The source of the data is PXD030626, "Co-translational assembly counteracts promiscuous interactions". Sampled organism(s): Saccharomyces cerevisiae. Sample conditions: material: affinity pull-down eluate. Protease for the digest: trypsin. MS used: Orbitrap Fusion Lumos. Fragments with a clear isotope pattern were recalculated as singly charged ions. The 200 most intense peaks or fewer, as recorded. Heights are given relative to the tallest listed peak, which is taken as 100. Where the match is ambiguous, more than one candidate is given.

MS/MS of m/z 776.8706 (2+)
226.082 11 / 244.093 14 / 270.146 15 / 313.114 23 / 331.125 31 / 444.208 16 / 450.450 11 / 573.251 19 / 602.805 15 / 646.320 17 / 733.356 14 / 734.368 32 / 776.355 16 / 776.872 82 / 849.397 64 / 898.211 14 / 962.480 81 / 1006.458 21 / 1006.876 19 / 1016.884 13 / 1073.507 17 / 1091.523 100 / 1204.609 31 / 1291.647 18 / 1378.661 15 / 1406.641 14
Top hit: SSSSLELDSEKNEK
Confidence: secure, 99%
Other possibilities: nothing close
Modifications: none; Elemental formula: C62H105N17O29; Bonds covered: 9 of 13; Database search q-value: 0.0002; Protein match: Golgin IMH1 (IMH1, Q06704); Organism: Saccharomyces cerevisiae; Residues whose order the peaks leave open: S9-E13
Fragment assignments: b3-H2O (244.093); b4-H2O (331.125); b5-H2O (444.208); b6-H2O (573.251); y10²⁺ (602.805); y11²⁺ (646.320); y13²⁺ (733.356); y6 (734.368); prec²⁺ (776.872); y7 (849.397); y8 (962.480); y9-H2O (1073.507); y9 (1091.523); y10 (1204.609); y11 (1291.647); y12 (1378.661); b13 (1406.641)